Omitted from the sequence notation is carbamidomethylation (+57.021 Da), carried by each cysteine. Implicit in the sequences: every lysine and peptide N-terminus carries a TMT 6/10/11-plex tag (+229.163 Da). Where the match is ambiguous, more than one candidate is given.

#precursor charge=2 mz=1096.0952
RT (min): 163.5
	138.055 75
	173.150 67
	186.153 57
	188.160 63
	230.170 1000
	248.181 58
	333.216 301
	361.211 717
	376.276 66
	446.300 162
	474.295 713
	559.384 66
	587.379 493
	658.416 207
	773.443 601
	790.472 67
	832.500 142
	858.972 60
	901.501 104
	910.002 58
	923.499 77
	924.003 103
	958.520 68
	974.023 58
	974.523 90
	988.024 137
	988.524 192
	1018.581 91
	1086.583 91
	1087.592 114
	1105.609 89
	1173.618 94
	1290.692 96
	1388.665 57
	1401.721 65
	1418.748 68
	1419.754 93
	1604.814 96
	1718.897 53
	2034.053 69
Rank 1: MLLADQGQSWKEEVV
Assignment confidence: 0.99
Mods: only the fixed ones; Monoisotopic mass: 2190.1760 Da; Precursor error: -0.1 ppm; Intensity explained: 88%; Protein match: Glutathione S-transferase P (GSTP1, P09211); Position in protein: 20-34; Measured neutral mass: 2190.176 Da; Order not shown by the fragments: none
Peak assignments:
m/z 230.17: whole tag
m/z 333.22: a1
m/z 361.21: b1
m/z 446.30: a2
m/z 474.30: b2
m/z 559.38: a3
m/z 587.38: b3
m/z 658.42: b4
m/z 773.44: b5
m/z 832.50: y5
m/z 858.97: b11^2+
m/z 901.50: b6
m/z 923.50: b12^2+
m/z 924.00: b12^2+ isotope
m/z 958.52: b7
m/z 988.02: b13^2+
m/z 988.52: b13^2+ isotope
m/z 1018.58: y6
m/z 1086.58: b8
m/z 1087.59: prec-NH3^2+
m/z 1105.61: y7
m/z 1173.62: b9
m/z 1290.69: y9
m/z 1401.72: y10-NH3
m/z 1418.75: y10
m/z 1419.75: y10 isotope
m/z 1604.81: y12

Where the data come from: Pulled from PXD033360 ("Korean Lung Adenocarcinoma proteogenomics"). Biological source: Homo sapiens. Experimental condition: material: lung tissue; clinical group: never-smoker lung adenocarcinoma without EGFR or ALK alteration; extract: tryptic peptides, high-pH reversed-phase fraction, global proteome; fraction: 4. The digesting enzyme was trypsin. How were the spectra acquired? On Q Exactive, using HCD.